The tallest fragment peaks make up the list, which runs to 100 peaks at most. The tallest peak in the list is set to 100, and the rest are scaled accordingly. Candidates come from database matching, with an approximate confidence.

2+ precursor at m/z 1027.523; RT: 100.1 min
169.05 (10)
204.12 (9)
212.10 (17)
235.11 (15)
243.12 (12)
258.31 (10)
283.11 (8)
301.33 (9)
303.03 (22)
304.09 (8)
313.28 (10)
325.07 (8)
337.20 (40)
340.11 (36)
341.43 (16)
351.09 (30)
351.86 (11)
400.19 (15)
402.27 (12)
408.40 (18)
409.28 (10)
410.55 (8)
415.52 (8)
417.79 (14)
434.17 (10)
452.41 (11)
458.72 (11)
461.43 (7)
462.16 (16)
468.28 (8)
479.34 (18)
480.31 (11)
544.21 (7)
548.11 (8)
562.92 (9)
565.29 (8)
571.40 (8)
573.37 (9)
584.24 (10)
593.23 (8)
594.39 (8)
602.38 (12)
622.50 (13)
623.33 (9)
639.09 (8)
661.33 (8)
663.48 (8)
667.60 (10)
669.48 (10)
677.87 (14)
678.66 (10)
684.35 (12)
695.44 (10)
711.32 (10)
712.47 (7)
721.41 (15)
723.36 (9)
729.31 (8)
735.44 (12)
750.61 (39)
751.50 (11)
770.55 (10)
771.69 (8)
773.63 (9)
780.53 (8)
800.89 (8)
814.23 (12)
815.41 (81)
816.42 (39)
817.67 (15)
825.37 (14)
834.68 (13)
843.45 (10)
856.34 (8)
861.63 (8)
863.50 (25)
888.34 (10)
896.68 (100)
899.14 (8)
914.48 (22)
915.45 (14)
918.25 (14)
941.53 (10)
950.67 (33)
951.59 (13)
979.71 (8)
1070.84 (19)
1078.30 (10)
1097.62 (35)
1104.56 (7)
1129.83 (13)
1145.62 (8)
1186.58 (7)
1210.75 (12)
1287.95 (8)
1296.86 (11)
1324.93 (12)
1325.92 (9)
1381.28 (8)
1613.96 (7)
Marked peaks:
896.68	y(16)²⁺
750.61	y(7)
1097.62	y(10)
950.67	y(9)
351.09	y(3)
863.50	y(8)
479.34	y(4)
235.11	a(2)
951.59	y(9) iso1
1210.75	y(11)
602.38	b(5)
1324.93	y(12)
751.50	y(7) iso1
584.24	b(5)-H2O
204.12	y(2)
1325.92	y(12) iso1
663.48	y(6)
1104.56	b(9)
461.43	y(4)-H2O
Possible sequences:
* DFPNQQNLFSISAIQFGK [very high]
Modified residues: none
Formula: C94H140N24O28
Calculated monoisotopic mass: 2053.0269 Da
Matched intensity: 28%
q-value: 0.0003
Neutral mass: 2053.031 Da

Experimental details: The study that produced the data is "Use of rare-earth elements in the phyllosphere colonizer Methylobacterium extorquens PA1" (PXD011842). Taxon: Methylorubrum extorquens PA1. Conditions of this sample: strain: PA1; material: bacterial cells. Peptides were generated by digestion with trypsin. Instrument = Orbitrap Fusion; fragmentation = HCD. Fragment masses are of low resolution, good to about 0.5 m/z.